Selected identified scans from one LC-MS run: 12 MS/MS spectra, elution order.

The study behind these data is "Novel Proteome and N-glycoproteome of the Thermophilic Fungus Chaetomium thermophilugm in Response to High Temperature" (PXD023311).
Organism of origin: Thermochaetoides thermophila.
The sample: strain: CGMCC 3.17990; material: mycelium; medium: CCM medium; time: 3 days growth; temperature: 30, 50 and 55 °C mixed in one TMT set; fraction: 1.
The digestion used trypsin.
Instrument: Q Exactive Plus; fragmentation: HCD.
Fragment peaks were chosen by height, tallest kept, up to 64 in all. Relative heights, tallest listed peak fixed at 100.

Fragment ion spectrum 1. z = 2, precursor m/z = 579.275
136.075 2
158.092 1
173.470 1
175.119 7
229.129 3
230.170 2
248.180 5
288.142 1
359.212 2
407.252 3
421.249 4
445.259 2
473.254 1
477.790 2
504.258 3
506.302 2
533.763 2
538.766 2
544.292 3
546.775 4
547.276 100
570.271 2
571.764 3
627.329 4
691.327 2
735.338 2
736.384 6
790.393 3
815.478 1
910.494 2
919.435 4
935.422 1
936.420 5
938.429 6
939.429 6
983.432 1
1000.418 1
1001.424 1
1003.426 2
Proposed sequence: (tmt)-ENAM(ox)YER, fairly high, 90%
Taxon: Chaetomium thermophilum; Observed mass: 1156.535 Da
Assignments: 136.08 imm Y | 158.09 y1-NH3+ | 175.12 y1+ | 230.17 intact tag | 359.21 b1+ | 445.26 a2+ | 473.25 b2+ | 544.29 b3+ | 547.28 precursor-CH4SO++ | 570.27 precursor-H2O++ | 627.33 b4-CH4SO+ | 691.33 b4+ | 735.34 y6-CH4SO+ | 790.39 b5-CH4SO+ | 919.44 b6-CH4SO+ | 983.43 b6+

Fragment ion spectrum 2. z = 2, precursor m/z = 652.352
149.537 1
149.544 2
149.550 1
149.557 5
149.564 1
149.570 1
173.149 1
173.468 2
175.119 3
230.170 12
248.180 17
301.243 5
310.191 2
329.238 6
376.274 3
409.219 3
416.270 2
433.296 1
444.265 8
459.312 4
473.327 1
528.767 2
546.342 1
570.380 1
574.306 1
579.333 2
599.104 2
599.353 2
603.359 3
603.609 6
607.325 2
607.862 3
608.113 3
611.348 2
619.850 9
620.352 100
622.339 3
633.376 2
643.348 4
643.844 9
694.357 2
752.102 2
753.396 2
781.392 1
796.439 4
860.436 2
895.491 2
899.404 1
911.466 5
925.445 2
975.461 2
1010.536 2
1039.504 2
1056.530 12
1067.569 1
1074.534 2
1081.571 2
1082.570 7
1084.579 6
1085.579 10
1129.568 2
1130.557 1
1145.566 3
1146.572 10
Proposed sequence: (tmt)-VDYSSM(ox)K(tmt), fairly high, 90%
Taxon: Chaetomium thermophilum; Observed mass: 1302.689 Da
Assignments: 230.17 intact tag | 301.24 a1+ | 329.24 b1+ | 376.27 y1+ | 416.27 a2+ | 444.27 b2+ | 459.31 y2-CH4SO+ | 546.34 y3-CH4SO+ | 579.33 a3+ | 607.33 b3+ | 620.35 precursor-CH4SO++ | 633.38 y4-CH4SO+ | 643.35 precursor-H2O++ | 694.36 b4+ | 753.40 a5+ | 781.39 b5+ | 796.44 y5-CH4SO+ | 860.44 y5+ | 911.47 y6-CH4SO+ | 975.46 y6+

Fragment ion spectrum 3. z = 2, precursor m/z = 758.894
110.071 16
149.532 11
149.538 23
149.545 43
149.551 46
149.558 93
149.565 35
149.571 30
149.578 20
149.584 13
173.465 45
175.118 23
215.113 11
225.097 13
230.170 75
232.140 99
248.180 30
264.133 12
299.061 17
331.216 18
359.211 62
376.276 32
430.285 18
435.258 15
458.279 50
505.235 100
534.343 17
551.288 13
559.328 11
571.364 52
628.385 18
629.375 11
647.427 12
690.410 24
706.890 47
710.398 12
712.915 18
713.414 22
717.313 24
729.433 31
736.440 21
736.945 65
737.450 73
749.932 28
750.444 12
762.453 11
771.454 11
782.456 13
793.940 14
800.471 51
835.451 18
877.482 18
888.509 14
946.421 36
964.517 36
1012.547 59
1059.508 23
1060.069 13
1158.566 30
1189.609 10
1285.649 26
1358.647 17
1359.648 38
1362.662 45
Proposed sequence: (tmt)-EVLGTAPDTGDGR, high, 99%
Taxon: Chaetomium thermophilum; Observed mass: 1515.773 Da
Assignments: 175.12 y1+ | 215.11 y2-NH3+ | 230.17 intact tag | 232.14 y2+ | 331.22 a1+ | 359.21 b1+ | 430.29 a2+ | 458.28 b2+ | 505.24 y5+ | 571.36 b3+ | 628.39 b4+ | 717.31 y7+ | 729.43 b5+ | 782.46 b6-H2O+ | 800.47 b6+ | 946.42 y10+ | 1012.55 b8+ | 1059.51 y11+ | 1158.57 y12+ | 1285.65 b11+

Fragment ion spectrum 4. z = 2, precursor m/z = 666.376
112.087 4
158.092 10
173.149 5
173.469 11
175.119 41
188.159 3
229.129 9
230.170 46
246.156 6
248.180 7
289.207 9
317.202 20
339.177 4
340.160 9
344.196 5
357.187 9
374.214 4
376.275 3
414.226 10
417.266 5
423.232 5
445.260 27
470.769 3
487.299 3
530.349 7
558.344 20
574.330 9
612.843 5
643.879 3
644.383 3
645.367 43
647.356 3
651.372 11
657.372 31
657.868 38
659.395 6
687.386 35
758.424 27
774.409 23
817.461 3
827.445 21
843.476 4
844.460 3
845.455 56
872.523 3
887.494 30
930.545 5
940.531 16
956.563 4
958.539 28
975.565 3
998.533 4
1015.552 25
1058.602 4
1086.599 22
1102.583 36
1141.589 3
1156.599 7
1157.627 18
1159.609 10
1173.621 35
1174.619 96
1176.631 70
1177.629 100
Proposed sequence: (tmt)-SQLEASIQAR, high, 99%
Taxon: Chaetomium thermophilum; Observed mass: 1330.737 Da
Assignments: 112.09 imm R-NH3 | 158.09 y1-NH3+ | 175.12 y1+ | 229.13 y2-NH3+ | 230.17 intact tag | 246.16 y2+ | 289.21 a1+ | 317.20 b1+ | 357.19 y3-NH3+ | 374.21 y3+ | 417.27 a2+ | 445.26 b2+ | 487.30 y4+ | 530.35 a3+ | 558.34 b3+ | 574.33 y5+ | 645.37 y6+ | 657.37 precursor-H2O++ | 657.87 precursor-NH3++ | 659.40 a4+ | 687.39 b4+ | 758.42 b5+ | 774.41 y7+ | 817.46 a6+ | 827.45 b6-H2O+ | 845.46 b6+ | 887.49 y8+ | 930.55 a7+ | 940.53 b7-H2O+ | 958.54 b7+ | 998.53 y9-NH3+ | 1015.55 y9+ | 1058.60 a8+ | 1086.60 b8+ | 1157.63 b9+

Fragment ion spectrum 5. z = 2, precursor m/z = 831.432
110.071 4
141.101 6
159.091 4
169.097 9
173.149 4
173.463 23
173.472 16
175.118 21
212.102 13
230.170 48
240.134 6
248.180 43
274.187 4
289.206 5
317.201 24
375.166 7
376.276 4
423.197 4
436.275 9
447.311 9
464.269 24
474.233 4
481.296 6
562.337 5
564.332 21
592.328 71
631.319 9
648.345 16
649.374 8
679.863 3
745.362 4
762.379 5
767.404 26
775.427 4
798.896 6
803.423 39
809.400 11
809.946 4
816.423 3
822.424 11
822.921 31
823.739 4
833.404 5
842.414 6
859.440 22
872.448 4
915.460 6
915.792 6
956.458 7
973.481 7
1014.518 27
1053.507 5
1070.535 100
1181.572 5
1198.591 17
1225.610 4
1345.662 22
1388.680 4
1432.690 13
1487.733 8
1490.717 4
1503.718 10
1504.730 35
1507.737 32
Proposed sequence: (tmt)-SFQPNPNPNYVR, high, 99%
Taxon: Chaetomium thermophilum; Observed mass: 1660.849 Da
Assignments: 175.12 y1+ | 212.10 internal-PN | 230.17 intact tag | 274.19 y2+ | 289.21 a1+ | 317.20 b1+ | 375.17 internal-PNY | 423.20 internal-PNPN | 436.28 a2+ | 464.27 b2+ | 474.23 internal-PNYV | 564.33 a3+ | 592.33 b3+ | 631.32 y5-NH3+ | 648.35 y5+ | 745.36 y6-NH3+ | 775.43 a5+ | 803.42 b5+ | 822.42 precursor-H2O++ | 822.92 precursor-NH3++ | 842.41 y7-NH3+ | 859.44 y7+ | 956.46 y8-NH3+ | 973.48 y8+ | 1014.52 b7+ | 1053.51 y9-NH3+ | 1070.54 y9+ | 1181.57 y10-NH3+ | 1198.59 y10+ | 1225.61 b9+ | 1345.66 y11+ | 1388.68 b10+ | 1487.73 b11+

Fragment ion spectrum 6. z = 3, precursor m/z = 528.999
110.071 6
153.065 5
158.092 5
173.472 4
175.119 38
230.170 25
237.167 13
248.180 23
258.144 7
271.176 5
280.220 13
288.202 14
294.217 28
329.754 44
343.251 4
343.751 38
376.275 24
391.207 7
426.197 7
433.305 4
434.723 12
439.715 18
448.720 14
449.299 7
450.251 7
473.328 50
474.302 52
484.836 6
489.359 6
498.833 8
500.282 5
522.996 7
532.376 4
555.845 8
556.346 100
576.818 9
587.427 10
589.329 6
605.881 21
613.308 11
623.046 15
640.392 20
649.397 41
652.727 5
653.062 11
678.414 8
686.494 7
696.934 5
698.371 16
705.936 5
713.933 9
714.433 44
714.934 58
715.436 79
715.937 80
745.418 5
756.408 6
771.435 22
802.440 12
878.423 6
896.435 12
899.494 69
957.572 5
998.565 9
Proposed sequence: (tmt)-K(tmt)VPGGVDVSIR, high, 99%
Taxon: Chaetomium thermophilum; Observed mass: 1583.975 Da
Assignments: 158.09 y1-NH3+ | 175.12 y1+ | 230.17 intact tag | 271.18 y2-NH3+ | 288.20 y2+ | 294.22 b1++ | 343.75 b2++ | 426.20 internal-PGGVD | 449.30 b5++ | 450.25 y9++ | 474.30 y4+ | 498.83 b6++ | 523.00 precursor-H2O+++ | 556.35 b7++ | 587.43 b1+ | 589.33 y5+ | 605.88 b8++ | 640.39 b9-H2O++ | 649.40 b9++ | 686.49 b2+ | 696.93 b10-H2O++ | 705.94 b10++ | 745.42 y7+ | 802.44 y8+ | 899.49 y9+ | 998.57 y10+

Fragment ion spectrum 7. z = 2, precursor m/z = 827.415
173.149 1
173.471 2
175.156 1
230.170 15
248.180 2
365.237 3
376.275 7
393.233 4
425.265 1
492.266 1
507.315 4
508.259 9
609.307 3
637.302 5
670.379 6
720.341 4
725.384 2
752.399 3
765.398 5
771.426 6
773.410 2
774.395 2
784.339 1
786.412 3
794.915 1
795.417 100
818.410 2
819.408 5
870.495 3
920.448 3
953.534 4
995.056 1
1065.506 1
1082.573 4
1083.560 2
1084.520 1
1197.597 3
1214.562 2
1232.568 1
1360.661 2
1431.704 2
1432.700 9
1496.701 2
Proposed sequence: (tmt)-YDEM(ox)VTYMK(tmt), high, 99%
Taxon: Chaetomium thermophilum; Observed mass: 1652.815 Da
Assignments: 230.17 intact tag | 365.24 a1+ | 376.28 y1+ | 393.23 b1+ | 507.32 y2+ | 508.26 b2+ | 609.31 a3+ | 637.30 b3+ | 670.38 y3+ | 720.34 b4-CH4SO+ | 771.43 y4+ | 784.34 b4+ | 795.42 precursor-CH4SO++ | 818.41 precursor-H2O++ | 819.41 b5-CH4SO+ | 870.50 y5+ | 953.53 y6-CH4SO+ | 1082.57 y7-CH4SO+ | 1197.60 y8-CH4SO+ | 1214.56 b8-CH4SO+

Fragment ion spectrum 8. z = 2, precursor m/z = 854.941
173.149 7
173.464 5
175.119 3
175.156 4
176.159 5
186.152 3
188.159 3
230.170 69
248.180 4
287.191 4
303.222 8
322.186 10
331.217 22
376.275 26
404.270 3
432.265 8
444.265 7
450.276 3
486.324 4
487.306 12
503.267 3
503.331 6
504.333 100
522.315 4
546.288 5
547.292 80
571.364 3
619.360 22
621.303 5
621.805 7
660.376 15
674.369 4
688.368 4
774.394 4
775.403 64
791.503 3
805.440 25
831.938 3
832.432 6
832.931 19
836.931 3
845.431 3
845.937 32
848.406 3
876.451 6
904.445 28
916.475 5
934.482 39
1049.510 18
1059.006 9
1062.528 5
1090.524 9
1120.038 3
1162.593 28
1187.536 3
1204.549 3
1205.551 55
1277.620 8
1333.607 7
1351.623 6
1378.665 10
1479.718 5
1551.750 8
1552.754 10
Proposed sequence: (tmt)-TTDIDEWDQK(tmt), high, 99%
Taxon: Chaetomium thermophilum; Observed mass: 1707.867 Da
Assignments: 230.17 intact tag | 303.22 a1+ | 331.22 b1+ | 376.28 y1+ | 404.27 a2+ | 432.27 b2+ | 486.32 y2-H2O+ | 487.31 y2-NH3+ | 504.33 y2+ | 547.29 b3+ | 619.36 y3+ | 660.38 b4+ | 775.40 b5+ | 805.44 y4+ | 845.94 precursor-H2O++ | 876.45 a6+ | 904.45 b6+ | 916.48 y5-H2O+ | 934.48 y5+ | 1049.51 y6+ | 1062.53 a7+ | 1090.52 b7+ | 1162.59 y7+ | 1187.54 b8-H2O+ | 1205.55 b8+ | 1277.62 y8+ | 1333.61 b9+ | 1378.67 y9+

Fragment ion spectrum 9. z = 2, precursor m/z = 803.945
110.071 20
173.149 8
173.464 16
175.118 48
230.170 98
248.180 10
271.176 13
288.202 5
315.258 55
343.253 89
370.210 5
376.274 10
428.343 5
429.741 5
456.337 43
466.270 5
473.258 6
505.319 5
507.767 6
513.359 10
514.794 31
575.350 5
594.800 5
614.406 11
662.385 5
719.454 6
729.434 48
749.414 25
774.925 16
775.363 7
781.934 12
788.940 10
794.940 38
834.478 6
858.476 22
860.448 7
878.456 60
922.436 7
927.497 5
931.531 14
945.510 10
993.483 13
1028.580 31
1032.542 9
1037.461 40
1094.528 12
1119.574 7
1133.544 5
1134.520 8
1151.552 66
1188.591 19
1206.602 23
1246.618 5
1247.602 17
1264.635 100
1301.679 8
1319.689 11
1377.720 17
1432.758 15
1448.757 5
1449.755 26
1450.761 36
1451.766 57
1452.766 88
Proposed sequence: (tmt)-ILGTDESSSSILR, high, 99%
Taxon: Chaetomium thermophilum; Observed mass: 1605.875 Da
Assignments: 175.12 y1+ | 230.17 intact tag | 271.18 y2-NH3+ | 288.20 y2+ | 315.26 a1+ | 343.25 b1+ | 428.34 a2+ | 456.34 b2+ | 513.36 b3+ | 575.35 y5+ | 614.41 b4+ | 662.39 y6+ | 729.43 b5+ | 749.41 y7+ | 794.94 precursor-H2O++ | 858.48 b6+ | 860.45 y8-H2O+ | 878.46 y8+ | 927.50 b7-H2O+ | 945.51 b7+ | 993.48 y9+ | 1032.54 b8+ | 1094.53 y10+ | 1119.57 b9+ | 1133.54 y11-H2O+ | 1134.52 y11-NH3+ | 1151.55 y11+ | 1188.59 b10-H2O+ | 1206.60 b10+ | 1246.62 y12-H2O+ | 1247.60 y12-NH3+ | 1264.64 y12+ | 1301.68 b11-H2O+ | 1319.69 b11+
Probable second peptide in the scan: (tmt)-DATEEFDPIHPPDTLEK(tmt) (3+, m/z 804.75): 376.27 y1+ | 505.32 y2+ | 719.45 y4+ | 775.36 b5+ | 834.48 y5+ | 922.44 b6+ | 931.53 y6+ | 1028.58 y7+ | 1037.46 b7+

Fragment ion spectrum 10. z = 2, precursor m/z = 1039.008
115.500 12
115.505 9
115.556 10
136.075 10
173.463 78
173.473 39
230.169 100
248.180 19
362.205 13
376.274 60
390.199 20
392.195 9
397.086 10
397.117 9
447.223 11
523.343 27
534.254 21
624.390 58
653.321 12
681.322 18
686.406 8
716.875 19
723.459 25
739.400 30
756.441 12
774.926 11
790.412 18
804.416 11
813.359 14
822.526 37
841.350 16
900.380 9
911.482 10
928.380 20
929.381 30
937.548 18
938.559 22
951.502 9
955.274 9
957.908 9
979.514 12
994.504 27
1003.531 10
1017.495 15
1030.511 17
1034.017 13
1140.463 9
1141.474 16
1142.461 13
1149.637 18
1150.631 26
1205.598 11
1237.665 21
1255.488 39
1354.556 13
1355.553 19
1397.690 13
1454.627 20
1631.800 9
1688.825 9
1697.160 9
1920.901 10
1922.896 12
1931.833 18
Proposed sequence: (tmt)-C(cam)GSFC(cam)SPDDVVTFK(tmt), high, 99%
Taxon: Chaetomium thermophilum; Observed mass: 2076.001 Da
Assignments: 230.17 intact tag | 362.21 a1+ | 376.27 y1+ | 390.20 b1+ | 447.22 b2+ | 523.34 y2+ | 534.25 b3+ | 624.39 y3+ | 653.32 a4+ | 681.32 b4+ | 723.46 y4+ | 813.36 a5+ | 822.53 y5+ | 841.35 b5+ | 928.38 b6+ | 937.55 y6+ | 1140.46 b8+ | 1149.64 y8+ | 1255.49 b9+ | 1354.56 b10+ | 1355.55 b10+ isotope

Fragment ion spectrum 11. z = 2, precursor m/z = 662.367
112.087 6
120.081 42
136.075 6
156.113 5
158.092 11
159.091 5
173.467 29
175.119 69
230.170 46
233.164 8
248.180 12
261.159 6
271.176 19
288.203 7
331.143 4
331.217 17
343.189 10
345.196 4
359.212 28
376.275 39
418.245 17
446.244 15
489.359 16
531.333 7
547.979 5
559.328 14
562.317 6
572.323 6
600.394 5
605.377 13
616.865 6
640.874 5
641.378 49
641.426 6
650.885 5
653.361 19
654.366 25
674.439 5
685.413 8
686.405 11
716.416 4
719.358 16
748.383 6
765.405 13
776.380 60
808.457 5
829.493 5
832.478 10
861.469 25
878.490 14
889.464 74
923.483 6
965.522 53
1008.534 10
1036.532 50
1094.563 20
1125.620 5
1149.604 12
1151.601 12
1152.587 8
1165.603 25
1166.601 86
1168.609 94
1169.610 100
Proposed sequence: (tmt)-ESLC(cam)GLFLR, high, 99%
Taxon: Chaetomium thermophilum; Observed mass: 1322.719 Da
Assignments: 112.09 imm R-NH3 | 120.08 imm F | 158.09 y1-NH3+ | 175.12 y1+ | 230.17 intact tag | 233.16 internal-LF-CO | 261.16 internal-LF | 271.18 y2-NH3+ | 288.20 y2+ | 331.14 internal-LC(cam)G | 331.22 a1+ | 359.21 b1+ | 418.25 a2+ | 446.24 b2+ | 531.33 a3+ | 559.33 b3+ | 605.38 y5+ | 653.36 precursor-H2O++ | 719.36 b4+ | 748.38 y6-NH3+ | 765.41 y6+ | 776.38 b5+ | 861.47 y7-NH3+ | 878.49 y7+ | 889.46 b6+ | 965.52 y8+ | 1008.53 a7+ | 1036.53 b7+

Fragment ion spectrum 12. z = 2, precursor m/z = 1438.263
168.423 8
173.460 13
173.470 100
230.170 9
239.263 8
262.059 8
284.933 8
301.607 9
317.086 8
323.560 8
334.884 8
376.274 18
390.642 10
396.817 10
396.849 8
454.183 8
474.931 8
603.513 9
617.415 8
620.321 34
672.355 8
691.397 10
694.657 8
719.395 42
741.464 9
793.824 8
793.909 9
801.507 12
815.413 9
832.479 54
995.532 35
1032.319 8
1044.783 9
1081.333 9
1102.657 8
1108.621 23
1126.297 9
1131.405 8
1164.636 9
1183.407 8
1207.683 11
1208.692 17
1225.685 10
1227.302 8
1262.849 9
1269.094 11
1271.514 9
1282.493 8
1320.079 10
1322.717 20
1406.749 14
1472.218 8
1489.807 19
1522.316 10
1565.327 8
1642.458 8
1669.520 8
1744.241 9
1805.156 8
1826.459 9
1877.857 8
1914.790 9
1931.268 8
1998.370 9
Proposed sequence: (tmt)-NFEVLYLVDPIDEYAM(ox)TQLK(tmt), fairly high, 90%
Taxon: Chaetomium thermophilum; Observed mass: 2874.511 Da
Assignments: 230.17 intact tag | 376.27 y1+ | 617.42 y3+ | 620.32 b3+ | 691.40 a4+ | 719.40 b4+ | 832.48 b5+ | 995.53 b6+ | 1108.62 b7+ | 1164.64 y8-CH4SO+ | 1207.68 b8+ | 1322.72 b9+ | 1489.81 y11-CH4SO+